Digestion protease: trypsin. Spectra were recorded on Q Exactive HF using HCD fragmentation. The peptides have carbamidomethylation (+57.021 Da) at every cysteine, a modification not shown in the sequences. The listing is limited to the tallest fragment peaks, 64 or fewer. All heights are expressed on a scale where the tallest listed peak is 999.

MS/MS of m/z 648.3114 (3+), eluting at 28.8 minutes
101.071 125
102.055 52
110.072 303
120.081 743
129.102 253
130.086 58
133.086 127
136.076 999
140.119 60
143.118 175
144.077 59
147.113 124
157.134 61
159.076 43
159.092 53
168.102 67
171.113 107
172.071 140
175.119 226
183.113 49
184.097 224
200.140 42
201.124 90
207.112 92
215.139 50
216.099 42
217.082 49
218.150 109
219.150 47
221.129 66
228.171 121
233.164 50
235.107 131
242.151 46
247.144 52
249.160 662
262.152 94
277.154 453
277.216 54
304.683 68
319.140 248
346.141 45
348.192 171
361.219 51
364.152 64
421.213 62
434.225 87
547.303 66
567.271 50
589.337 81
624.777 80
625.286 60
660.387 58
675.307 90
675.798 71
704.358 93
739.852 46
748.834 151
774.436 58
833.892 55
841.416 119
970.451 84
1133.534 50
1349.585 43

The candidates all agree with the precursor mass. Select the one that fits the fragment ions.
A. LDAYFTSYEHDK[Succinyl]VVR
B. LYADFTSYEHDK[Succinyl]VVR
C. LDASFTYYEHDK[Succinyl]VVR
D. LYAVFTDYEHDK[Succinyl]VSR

Pick D, LYAVFTDYEHDK[Succinyl]VSR. Matches (b and y ions) = 1 for A, 4 for B, 1 for C and 17 for D.

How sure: very high, 99%
Peak annotations:
mz,ion
175.119,y1
262.152,y2
361.219,y3
589.337,y4
704.358,y5
841.416,y6
421.213,y6 2+
970.451,y7
1133.534,y8
567.271,y8 2+
624.777,y9 2+
1349.585,y10
675.307,y10 2+
748.834,y11 2+
833.892,y13 2+
277.154,b2
348.192,b3
249.160,a2
143.118,internal AV-CO
171.113,internal AV
207.112,internal YA-CO
217.082,internal TD
219.150,internal VF-CO
235.107,internal YA
247.144,internal VF
346.141,internal FTD-H2O
364.152,internal FTD
102.055,E immonium
110.072,H immonium
120.081,F immonium
136.076,Y immonium